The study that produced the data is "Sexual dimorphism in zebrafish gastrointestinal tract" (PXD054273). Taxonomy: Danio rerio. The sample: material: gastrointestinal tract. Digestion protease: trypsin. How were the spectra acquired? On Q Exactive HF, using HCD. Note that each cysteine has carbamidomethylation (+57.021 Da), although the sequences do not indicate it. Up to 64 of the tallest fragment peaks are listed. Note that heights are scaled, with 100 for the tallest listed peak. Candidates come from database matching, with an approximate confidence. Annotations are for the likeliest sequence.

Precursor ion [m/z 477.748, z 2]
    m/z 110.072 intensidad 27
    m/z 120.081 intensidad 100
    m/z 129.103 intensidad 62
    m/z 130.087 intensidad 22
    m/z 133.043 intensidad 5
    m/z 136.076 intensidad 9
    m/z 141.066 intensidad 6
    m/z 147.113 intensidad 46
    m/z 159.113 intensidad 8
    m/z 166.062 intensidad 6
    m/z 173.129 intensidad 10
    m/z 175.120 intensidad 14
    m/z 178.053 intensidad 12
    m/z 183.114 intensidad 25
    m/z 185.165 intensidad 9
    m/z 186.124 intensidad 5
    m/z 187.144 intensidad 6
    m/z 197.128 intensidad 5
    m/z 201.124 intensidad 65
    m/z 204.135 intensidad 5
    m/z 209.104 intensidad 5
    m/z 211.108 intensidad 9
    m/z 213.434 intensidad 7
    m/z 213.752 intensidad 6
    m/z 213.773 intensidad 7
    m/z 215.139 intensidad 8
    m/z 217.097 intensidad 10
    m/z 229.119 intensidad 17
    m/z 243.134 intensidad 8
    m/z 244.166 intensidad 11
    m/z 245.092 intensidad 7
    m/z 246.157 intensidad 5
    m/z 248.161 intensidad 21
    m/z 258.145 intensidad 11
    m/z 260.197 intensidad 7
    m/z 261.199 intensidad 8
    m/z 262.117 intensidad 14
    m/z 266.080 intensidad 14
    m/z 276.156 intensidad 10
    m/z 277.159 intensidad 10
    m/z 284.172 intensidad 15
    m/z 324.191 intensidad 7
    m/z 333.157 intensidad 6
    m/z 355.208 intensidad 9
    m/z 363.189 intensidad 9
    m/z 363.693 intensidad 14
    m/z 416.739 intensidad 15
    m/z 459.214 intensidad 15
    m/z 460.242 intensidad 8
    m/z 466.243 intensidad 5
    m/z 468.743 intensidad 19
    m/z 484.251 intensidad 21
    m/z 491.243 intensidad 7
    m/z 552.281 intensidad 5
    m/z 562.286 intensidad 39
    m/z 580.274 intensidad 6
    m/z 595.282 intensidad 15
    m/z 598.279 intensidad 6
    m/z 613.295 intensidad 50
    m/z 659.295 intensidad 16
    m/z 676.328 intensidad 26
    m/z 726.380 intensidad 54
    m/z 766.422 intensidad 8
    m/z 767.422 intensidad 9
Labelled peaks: [(147.11, "y1"), (284.17, "y2"), (355.21, "y3"), (484.25, "y4"), (613.30, "y5"), (726.38, "y6"), (363.69, "y6++"), (229.12, "b2"), (129.10, "y1-H2O"), (130.09, "y1-NH3"), (466.24, "y4-H2O"), (595.28, "y5-H2O"), (211.11, "b2-H2O"), (324.19, "b3-H2O"), (201.12, "a2"), (468.74, "prec-H2O++"), (110.07, "imm H")]
Possible identities: {"EVIEEAHK": "99%"}
Modifications: none; Calculated monoisotopic mass: 953.4818 Da; Intensity explained: 44%; Bonds covered: 6 of 7; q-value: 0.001; Species: Danio rerio; Neutral mass: 953.481 Da